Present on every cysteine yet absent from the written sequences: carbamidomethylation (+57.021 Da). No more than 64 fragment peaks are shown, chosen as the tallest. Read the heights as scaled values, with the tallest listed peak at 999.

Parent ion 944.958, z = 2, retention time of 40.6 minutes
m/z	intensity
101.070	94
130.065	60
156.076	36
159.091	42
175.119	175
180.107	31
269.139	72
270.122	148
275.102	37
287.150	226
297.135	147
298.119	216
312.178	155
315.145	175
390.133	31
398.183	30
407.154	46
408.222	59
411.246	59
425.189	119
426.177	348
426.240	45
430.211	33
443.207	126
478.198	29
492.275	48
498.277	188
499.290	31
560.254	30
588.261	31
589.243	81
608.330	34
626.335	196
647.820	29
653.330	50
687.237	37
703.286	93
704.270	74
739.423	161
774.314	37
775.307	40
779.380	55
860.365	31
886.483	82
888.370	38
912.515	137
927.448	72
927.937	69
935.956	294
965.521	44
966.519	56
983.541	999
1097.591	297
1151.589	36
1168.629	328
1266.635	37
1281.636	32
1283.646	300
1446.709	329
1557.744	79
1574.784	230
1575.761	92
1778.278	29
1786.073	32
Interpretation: QWQYDANPFLQSVHR 0.99
Modifications: none; Theoretical neutral mass: 1887.9016 Da; Bonds covered: 13 of 14; Measured neutral mass: 1887.901 Da
Fragment ions: {"101.07": "a1+", "159.09": "W immonium", "175.12": "y1+", "287.15": "a2+", "297.14": "b2-H2O+", "298.12": "b2-NH3+", "312.18": "y2+", "315.15": "b2+", "407.15": "int(QYD)", "411.25": "y3+", "425.19": "b3-H2O+", "426.18": "b3-NH3+", "430.21": "int(ANPF)", "443.21": "b3+", "492.28": "y8++", "498.28": "y4+", "588.26": "b4-H2O+", "589.24": "b4-NH3+", "608.33": "y5-H2O+", "626.34": "y5+", "703.29": "b5-H2O+", "704.27": "b5-NH3+", "739.42": "y6+", "774.31": "b6-H2O+", "775.31": "b6-NH3+", "779.38": "y13-NH3++", "886.48": "y7+", "888.37": "b7-H2O+", "935.96": "precursor-H2O++", "965.52": "y8-H2O+", "966.52": "y8-NH3+", "983.54": "y8+", "1097.59": "y9+", "1151.59": "y10-NH3+", "1168.63": "y10+", "1266.64": "y11-NH3+", "1283.65": "y11+", "1446.71": "y12+", "1557.74": "y13-NH3+", "1574.78": "y13+"}

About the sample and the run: The technique used to fragment the peptides was HCD. The sample consists of synthetic peptides.